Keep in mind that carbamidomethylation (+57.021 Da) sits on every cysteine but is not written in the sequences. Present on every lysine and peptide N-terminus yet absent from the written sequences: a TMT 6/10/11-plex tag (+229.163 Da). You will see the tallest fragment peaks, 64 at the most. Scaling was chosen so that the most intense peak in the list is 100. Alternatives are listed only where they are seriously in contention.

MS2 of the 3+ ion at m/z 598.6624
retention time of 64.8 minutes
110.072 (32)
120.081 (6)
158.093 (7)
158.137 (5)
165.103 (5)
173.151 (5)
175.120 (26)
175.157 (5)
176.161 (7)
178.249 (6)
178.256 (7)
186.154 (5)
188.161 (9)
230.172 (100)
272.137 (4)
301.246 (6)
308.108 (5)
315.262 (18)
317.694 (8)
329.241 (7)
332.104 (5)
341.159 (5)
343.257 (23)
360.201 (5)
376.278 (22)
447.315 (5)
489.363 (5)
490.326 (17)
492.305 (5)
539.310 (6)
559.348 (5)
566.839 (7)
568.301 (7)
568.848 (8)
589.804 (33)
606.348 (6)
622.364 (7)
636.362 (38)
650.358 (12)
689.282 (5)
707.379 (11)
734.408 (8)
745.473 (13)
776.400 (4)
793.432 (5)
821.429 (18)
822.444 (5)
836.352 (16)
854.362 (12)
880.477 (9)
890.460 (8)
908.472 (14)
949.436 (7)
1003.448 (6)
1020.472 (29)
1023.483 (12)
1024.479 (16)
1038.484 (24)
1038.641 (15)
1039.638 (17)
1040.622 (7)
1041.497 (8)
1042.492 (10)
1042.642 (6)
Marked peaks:
110.07  imm(H)
230.17  intact tag
301.25  a1
329.24  b1
376.28  y1
492.31  b2
539.31  y2
606.35  b4
636.36  y3
734.41  b5
880.48  a7
890.46  b7-H2O
908.47  b7
Plausible peptides: {"VYGGQSSHIPM[+31.9898]K": 0.90}
Mods: dioxidation on M11 | Monoisotopic mass: 1792.9547 Da | Bond coverage: 8 of 11 | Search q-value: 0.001 | From protein: Protein translocase subunit SecY (secY, B8G1Y6) | Residues: 249-260 | Observed mass: 1792.965 Da

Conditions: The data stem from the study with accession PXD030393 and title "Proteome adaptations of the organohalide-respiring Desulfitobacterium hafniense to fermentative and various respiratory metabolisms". The sample was sourced from Desulfitobacterium hafniense DCB-2. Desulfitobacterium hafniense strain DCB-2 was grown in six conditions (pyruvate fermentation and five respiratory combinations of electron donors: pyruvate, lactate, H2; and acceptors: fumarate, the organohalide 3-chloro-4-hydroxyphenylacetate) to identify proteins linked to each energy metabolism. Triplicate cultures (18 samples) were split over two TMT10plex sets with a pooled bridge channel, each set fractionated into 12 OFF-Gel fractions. Experimental condition: strain: DCB-2; material: cells; extract: OFF-Gel peptide fraction; fraction: 12. Proteolysis was carried out with trypsin. Acquisition: HCD on Orbitrap Fusion Lumos.